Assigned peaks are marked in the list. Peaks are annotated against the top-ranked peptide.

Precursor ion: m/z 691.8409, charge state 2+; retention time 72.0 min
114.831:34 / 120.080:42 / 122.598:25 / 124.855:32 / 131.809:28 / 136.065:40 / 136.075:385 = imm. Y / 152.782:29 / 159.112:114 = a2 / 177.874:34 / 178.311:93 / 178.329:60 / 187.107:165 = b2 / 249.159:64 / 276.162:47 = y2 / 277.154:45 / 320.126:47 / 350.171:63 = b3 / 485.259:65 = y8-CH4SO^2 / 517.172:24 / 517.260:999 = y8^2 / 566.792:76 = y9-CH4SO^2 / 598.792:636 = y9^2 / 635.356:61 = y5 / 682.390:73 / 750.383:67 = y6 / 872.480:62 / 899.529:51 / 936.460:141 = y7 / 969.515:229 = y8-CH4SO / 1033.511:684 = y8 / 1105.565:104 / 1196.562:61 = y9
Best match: SVYPWDM[Oxidation]VLTR (secure)
Formula: C63H95N15O18S
Mass error: -2.0 ppm

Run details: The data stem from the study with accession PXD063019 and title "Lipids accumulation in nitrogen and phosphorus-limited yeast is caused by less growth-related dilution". The study covers Yarrowia lipolytica and Rhodotorula toruloides. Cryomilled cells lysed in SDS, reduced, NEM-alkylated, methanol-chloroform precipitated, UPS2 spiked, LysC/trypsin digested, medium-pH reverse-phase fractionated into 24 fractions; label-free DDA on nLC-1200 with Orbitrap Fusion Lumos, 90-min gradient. The sample: strain: IFO0880; material: cells; method: label-free data-dependent acquisition, Orbitrap Fusion Lumos. Digested with trypsin. Ions fragmented via HCD.